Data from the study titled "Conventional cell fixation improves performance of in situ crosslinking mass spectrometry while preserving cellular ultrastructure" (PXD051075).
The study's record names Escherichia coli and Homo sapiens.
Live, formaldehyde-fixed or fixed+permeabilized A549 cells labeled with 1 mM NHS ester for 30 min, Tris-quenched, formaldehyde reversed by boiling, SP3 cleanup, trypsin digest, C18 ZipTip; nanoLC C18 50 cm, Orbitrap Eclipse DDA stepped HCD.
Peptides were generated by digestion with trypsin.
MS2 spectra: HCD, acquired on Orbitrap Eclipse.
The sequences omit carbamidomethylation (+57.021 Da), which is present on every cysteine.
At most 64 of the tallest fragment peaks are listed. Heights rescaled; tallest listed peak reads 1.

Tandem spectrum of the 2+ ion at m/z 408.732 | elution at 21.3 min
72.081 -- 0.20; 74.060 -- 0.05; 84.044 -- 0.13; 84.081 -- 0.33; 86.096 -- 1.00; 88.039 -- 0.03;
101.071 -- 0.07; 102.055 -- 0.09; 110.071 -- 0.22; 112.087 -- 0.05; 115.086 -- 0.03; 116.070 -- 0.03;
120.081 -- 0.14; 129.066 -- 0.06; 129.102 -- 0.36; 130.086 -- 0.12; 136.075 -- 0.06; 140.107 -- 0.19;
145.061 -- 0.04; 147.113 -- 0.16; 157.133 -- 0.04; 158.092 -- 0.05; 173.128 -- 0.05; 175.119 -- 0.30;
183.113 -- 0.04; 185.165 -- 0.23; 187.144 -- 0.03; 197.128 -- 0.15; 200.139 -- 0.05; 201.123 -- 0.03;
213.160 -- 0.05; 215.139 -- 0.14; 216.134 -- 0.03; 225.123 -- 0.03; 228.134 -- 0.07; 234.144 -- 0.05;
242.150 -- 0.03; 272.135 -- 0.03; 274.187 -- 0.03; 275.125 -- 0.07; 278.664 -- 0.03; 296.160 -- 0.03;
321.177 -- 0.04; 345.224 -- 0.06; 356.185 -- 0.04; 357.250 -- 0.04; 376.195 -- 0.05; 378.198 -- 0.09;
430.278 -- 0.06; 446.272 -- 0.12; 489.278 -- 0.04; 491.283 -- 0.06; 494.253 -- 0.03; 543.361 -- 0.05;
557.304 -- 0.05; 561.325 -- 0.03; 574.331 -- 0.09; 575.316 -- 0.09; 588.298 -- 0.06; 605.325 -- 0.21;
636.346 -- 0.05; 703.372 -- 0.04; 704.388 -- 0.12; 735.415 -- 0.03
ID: SGELAK[+56.0262]R - 55%
Observed mass: 815.449 Da
Labelled peaks:
175.12 y1
430.28 y3
543.36 y4
145.06 b2
158.09 y1-NH3
84.04 imm. E-H2O
86.10 imm. L/I
102.06 imm. E
112.09 imm. R-NH3